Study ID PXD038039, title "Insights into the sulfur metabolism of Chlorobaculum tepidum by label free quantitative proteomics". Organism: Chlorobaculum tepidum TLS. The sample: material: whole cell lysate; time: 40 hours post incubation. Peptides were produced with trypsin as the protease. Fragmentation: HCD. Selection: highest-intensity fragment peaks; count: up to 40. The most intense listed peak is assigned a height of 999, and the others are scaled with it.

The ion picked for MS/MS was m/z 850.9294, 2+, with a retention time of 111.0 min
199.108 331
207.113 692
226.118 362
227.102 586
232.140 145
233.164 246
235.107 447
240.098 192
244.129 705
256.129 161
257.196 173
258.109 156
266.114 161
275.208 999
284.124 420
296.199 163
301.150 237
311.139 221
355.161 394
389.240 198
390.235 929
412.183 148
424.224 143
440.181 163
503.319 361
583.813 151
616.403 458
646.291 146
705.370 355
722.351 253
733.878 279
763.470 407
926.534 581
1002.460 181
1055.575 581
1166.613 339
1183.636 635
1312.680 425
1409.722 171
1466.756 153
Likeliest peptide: YAGPEQEYFLIDKK (confidence 99%)
Chemical formula: C80H117N17O24
Error: -0.9 ppm
Backbone bonds with an ion: 11 of 13
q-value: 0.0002
Measured neutral mass: 1699.844 Da
Cleavage: one end was not made by the enzyme
Order not fixed by the main ion series: Y1-A2
Marked peaks: 199.108 internal-PE-CO; 207.113 a(2); 226.118 internal-AGP; 227.102 internal-PE; 235.107 b(2); 240.098 internal-EQ-H2O; 244.129 internal-DK; 257.196 y(2)-H2O; 258.109 internal-EQ; 266.114 internal-GPE-H2O; 275.208 y(2); 284.124 internal-GPE; 311.139 internal-YF; 355.161 internal-PEQ; 390.235 y(3); 412.183 internal-GPEQ; 424.224 internal-YFL; 440.181 internal-EYF; 503.319 y(4); 583.813 y(9)-NH3 2+; 616.403 y(5); 705.370 y(11) 2+; 733.878 y(12) 2+; 763.470 y(6); 926.534 y(7); 1055.575 y(8); 1166.613 y(9)-NH3; 1183.636 y(9); 1312.680 y(10); 1409.722 y(11); 1466.756 y(12)